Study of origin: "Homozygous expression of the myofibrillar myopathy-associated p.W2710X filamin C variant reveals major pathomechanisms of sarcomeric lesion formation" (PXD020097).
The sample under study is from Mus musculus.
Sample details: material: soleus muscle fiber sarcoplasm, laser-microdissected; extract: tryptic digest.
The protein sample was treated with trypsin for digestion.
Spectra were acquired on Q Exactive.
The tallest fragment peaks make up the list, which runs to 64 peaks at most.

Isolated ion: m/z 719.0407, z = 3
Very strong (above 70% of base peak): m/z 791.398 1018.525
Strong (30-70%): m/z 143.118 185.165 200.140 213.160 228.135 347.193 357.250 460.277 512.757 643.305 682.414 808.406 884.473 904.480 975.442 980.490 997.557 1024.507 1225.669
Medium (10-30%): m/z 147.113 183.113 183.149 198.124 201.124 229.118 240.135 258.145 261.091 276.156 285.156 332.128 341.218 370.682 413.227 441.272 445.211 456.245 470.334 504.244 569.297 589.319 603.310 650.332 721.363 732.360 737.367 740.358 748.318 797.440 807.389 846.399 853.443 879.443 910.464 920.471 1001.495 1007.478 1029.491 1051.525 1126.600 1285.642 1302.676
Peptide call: [Carbamidomethyl]-LNKDDPIGNINLAMEIAEK
Probability: 35%
Also possible: LNK[Carbamidomethyl]DDPIGNINLAMEIAEK (10%); LNKDD[Carbamidomethyl]PIGNINLAMEIAEK (10%); LNKD[Carbamidomethyl]DPIGNINLAMEIAEK (10%)
Too few site-determining ions to place the modification firmly.
Neutral mass: 2154.100 Da
Annotated peaks for the first candidate:
147.113: y1+ +K
276.156: y2+ +E
347.193: y3+ +A
460.277: y4+ +I
589.319: y5+ +E
791.398: y7+ +AM
904.480: y8+ +L
1018.525: y9+ +N
1302.676: y12+ +GNI
285.156: b2+ +[Carbamidomethyl]-LN
643.305: b5+ +KDD
740.358: b6+ +P
370.682: b6++
853.443: b7+ +I
910.464: b8+ +G
1024.507: b9+ +N
512.757: b9++
569.297: b10++ +I
258.145: y2-H2O+
1001.495: y9-NH3+
1285.642: y12-NH3+
198.124: b3-H2O++
1007.478: b9-NH3+
504.244: b9-NH3++
143.118: a1+
200.140: NI-CO internal
228.135: NI internal
261.091: ME internal
332.128: AME internal
341.218: INL internal
445.211: LAME internal